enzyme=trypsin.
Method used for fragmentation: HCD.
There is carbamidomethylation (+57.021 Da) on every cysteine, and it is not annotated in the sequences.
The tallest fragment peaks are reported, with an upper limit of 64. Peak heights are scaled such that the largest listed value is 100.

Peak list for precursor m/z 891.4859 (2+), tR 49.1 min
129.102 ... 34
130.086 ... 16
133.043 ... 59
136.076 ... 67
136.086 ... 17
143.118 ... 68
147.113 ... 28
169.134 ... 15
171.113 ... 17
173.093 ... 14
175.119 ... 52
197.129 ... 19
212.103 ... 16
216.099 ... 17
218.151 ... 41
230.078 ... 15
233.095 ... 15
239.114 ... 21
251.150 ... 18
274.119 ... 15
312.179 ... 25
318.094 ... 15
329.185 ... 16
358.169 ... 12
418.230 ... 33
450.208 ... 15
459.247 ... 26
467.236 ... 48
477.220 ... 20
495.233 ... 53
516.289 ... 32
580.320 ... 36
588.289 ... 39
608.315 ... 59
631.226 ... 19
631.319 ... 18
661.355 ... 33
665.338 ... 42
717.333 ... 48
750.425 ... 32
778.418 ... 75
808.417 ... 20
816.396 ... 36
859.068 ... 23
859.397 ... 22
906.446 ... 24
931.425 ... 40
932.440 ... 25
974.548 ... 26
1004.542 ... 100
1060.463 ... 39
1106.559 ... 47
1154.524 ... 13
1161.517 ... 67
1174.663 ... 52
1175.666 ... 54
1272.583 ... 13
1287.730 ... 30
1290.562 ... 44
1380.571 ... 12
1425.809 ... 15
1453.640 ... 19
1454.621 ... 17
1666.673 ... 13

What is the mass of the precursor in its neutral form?
1780.957 Da, obtained as 2 × (m/z − 1.00728).

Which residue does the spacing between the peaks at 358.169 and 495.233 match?
With a residue mass of 137.059, histidine (H) matches the gap of 137.064.

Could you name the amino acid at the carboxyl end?
It is lysine (K).

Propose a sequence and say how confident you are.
{"AGQTHLGLPVFGSVAEAK": 0.99}

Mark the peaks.
129.102	y1-H2O
130.086	y1-NH3
147.113	y1
218.151	y2
239.114	b3-H2O
329.185	y3-H2O
358.169	b4
418.230	y4
467.236	a5
477.220	b5-H2O
495.233	b5
580.320	a6
608.315	b6
661.355	y7
665.338	b7
750.425	a8
778.418	b8
808.417	y8
974.548	b10
1004.542	y10
1174.663	y12
1175.666	y12 isotope
1287.730	y13

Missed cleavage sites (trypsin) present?
No missed cleavages.

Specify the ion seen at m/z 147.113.
The ion y1 gives the peak at m/z 147.113; it corresponds to the last residue (K), charge 1+.